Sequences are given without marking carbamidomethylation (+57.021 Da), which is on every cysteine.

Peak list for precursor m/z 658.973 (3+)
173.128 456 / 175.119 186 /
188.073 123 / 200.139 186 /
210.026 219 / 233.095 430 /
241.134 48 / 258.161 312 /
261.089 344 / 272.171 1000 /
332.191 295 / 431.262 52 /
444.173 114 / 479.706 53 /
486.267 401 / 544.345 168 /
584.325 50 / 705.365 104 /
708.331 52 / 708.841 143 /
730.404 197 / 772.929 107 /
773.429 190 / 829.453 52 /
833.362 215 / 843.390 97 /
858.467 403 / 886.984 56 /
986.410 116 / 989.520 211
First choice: MEETMHQVMGAADLVNAK (90%)
Mods: none
Molecular formula: C81H135N23O28S3
Share of listed intensity explained: 39%
Bond coverage: 8 of 17
Protein: Methyl-accepting chemotaxis transducer (PP_1488, Q88MT0)
Residues: 342-359
Observed mass: 1973.897 Da
Order taken from the database: M1-E2, E3-Q7, G10-A11, A12-D13, N16-K18
Ion assignments:
- 332.191: y3
- 431.262: y4
- 544.345: y5
- 730.404: y7
- 858.467: y9
- 989.520: y10
- 261.089: b2
- 444.173: b7 2+
- 986.410: b8
- 200.139: y2-H2O
- 233.095: a2

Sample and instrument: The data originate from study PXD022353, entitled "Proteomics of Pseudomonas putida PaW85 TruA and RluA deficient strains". Sample organism: Pseudomonas putida KT2440. The study asks how loss of the tRNA pseudouridine synthases TruA or RluA changes the proteome of Pseudomonas putida, in relation to an elevated mutation frequency. Wild-type, truA deletion and rluA deletion strains were grown in three independent cultures each to mid-log phase and compared by label-free whole-cell proteomics. Experimental condition: strain: PaW85 (KT2440 isogenic); material: whole cells; genotype: truA deletion; medium: M9 glucose + casamino acids; time: mid-log phase. The proteins had been digested by trypsin. These spectra were measured on LTQ Orbitrap XL.